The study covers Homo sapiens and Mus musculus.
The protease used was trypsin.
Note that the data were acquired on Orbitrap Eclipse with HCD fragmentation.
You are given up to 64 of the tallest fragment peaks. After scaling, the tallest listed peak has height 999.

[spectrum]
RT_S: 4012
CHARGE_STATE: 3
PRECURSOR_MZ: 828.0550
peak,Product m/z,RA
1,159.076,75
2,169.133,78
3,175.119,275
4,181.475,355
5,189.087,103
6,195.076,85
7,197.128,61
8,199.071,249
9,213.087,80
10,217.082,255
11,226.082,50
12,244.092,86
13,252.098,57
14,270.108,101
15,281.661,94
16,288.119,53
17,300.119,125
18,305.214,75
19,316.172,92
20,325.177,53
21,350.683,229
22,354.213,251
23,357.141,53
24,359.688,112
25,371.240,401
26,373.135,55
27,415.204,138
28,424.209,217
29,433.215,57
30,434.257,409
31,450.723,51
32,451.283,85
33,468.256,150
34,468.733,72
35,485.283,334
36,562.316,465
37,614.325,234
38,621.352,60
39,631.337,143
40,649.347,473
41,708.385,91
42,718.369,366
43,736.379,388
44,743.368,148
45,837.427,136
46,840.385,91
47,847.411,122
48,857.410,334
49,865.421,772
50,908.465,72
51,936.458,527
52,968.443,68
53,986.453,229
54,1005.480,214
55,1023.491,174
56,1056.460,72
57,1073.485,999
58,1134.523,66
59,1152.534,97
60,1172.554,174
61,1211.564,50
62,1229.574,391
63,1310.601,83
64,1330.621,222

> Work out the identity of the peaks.
175.119	y1+ +R
371.240	y3+ +PV
485.283	y4+ +N
614.325	y5+ +E
743.368	y6+ +E
857.410	y7+ +N
986.453	y8+ +E
1073.485	y9+ +S
1172.554	y10+ +V
1229.574	y11+ +G
1330.621	y12+ +T
434.257	b1+ +(+304.21)-E
562.316	b2+ +Q
649.347	b3+ +S
736.379	b4+ +S
865.421	b5+ +E
936.458	b6+ +A
1023.491	b7+ +S
1152.534	b8+ +E
1310.601	b10+ +TG
354.213	y3-NH3+
468.256	y4-NH3+
840.385	y7-NH3+
968.443	y8-H2O+
1056.460	y9-NH3+
1211.564	y11-H2O+
631.337	b3-H2O+
718.369	b4-H2O+
847.411	b5-H2O+
1005.480	b7-H2O+
1134.523	b8-H2O+
621.352	a3+
708.385	a4+
837.427	a5+
908.465	a6+
159.076	int. AS
169.133	int. PV-CO
189.087	int. SE-CO
197.128	int. PV
199.071	int. SE-H2O
217.082	int. SE
226.082	int. EN-H2O
244.092	int. EN
270.108	int. SEA-H2O
288.119	int. SEA
373.135	int. ENE
305.214	tag ion

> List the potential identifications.
#1 (+304.21)-EQSSEASETGVSENEENPVR 99%

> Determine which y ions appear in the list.
y1, y3, y4, y5, y6, y7, y8, y9, y10, y11 and y12.

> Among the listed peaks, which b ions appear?
b1, b2, b3, b4, b5, b6, b7, b8 and b10.

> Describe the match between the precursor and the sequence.
We calculate m/z 828.0549, so the error is +0.2 ppm.

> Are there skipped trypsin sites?
Missed cleavages: none.